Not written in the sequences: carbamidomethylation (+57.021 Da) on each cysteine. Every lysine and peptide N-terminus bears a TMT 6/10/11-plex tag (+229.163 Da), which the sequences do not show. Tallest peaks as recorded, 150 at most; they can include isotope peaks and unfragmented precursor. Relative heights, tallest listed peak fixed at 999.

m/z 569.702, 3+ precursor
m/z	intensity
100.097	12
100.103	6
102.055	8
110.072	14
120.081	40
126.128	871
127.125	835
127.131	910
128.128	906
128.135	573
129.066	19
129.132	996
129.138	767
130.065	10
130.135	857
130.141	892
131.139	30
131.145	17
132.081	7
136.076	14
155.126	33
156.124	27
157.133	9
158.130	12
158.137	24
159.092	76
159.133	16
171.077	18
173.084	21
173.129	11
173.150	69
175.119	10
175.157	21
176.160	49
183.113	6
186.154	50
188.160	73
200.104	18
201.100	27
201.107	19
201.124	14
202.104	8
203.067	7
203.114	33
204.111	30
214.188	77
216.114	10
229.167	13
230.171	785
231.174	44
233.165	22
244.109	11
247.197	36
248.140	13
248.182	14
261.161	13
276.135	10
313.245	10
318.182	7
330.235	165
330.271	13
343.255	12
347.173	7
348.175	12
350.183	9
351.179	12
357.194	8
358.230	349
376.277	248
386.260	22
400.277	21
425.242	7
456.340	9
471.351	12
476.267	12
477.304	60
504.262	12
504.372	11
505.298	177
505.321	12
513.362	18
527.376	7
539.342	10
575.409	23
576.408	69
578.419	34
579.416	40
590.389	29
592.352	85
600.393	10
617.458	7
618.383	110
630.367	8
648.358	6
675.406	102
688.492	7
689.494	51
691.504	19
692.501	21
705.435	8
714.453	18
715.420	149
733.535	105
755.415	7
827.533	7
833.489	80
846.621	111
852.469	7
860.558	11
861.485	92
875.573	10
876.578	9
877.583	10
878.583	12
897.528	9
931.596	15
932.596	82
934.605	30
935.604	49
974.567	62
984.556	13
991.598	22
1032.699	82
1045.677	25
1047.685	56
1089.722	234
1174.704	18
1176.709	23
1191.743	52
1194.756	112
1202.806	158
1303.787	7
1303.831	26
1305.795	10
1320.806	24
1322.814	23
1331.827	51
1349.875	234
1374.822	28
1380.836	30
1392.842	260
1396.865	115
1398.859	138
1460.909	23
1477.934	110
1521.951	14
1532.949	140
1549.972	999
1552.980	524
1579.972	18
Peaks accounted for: {"376.277": "y1", "733.535": "y2", "846.621": "y3", "1032.699": "y4", "1089.722": "y5", "1202.806": "y6", "1349.875": "y7", "358.230": "b1", "505.298": "b2", "618.383": "b3", "675.406": "b4", "861.485": "b5", "974.567": "b6", "1331.827": "b7", "330.235": "a1", "477.304": "a2", "590.389": "a3", "833.489": "a5", "1303.831": "a7", "318.182": "int(FLG)", "357.194": "int(LGW)", "504.262": "int(FLGW)", "714.453": "int(GWLK)", "120.081": "immonium F", "159.092": "immonium W", "230.171": "intact tag", "126.128": "reporter", "127.125": "reporter", "127.131": "reporter", "128.128": "reporter", "128.135": "reporter", "129.132": "reporter", "129.138": "reporter", "130.135": "reporter", "130.141": "reporter", "131.139": "reporter", "131.145": "reporter", "231.174": "intact tag iso1"}
First choice: QFLGWLKK
Estimated probability: 0.99
Competing matches: nothing close
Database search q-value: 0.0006; Residues the ladder does not order: none

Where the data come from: Species of origin: Homo sapiens. The protease used was trypsin. MS instrument: Q Exactive HF-X. Multiply charged fragments may be listed at their singly charged m/z, since the data were charge-deconvoluted.